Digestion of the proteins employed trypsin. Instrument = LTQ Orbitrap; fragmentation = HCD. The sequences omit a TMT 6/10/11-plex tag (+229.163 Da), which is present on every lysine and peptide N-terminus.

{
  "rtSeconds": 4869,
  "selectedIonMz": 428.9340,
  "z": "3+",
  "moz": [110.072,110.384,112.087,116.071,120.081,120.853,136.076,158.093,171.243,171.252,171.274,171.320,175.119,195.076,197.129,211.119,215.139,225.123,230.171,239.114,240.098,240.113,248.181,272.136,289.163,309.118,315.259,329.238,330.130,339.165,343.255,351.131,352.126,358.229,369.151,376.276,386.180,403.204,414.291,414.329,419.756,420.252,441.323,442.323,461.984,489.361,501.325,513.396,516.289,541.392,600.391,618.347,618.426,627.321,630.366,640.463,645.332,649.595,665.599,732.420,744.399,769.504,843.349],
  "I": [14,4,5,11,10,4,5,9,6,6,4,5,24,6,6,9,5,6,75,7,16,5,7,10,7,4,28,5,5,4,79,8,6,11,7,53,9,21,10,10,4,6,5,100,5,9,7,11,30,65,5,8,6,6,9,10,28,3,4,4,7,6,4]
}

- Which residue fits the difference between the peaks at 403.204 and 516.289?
  Delta = 113.085; match: leucine or isoleucine (L/I) (residue mass 113.084).

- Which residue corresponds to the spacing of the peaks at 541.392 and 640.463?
  Gap 99.071: valine (V), residue mass 99.068.

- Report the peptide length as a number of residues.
  9 amino acid residues.

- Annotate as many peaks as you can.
  b_2 (442.323) | b_1 (343.255) | intact tag (230.171) | b_3 (541.392) | y_4 (516.289) | y_5 (645.332) | a_1 (315.259) | y_1 (175.119) | y_3 (403.204) | a_3 (513.396) | a_2 (414.329) | b_4 (640.463) | y_2-NH3 (272.136) | y_3-NH3 (386.180) | y_1-NH3 (158.093) | y_6 (744.399) | y_2 (289.163) | y_5-H2O (627.321) | b_5 (769.504) | immonium R-NH3 (112.087)

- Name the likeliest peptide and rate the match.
  LVVVELNNR, 0.99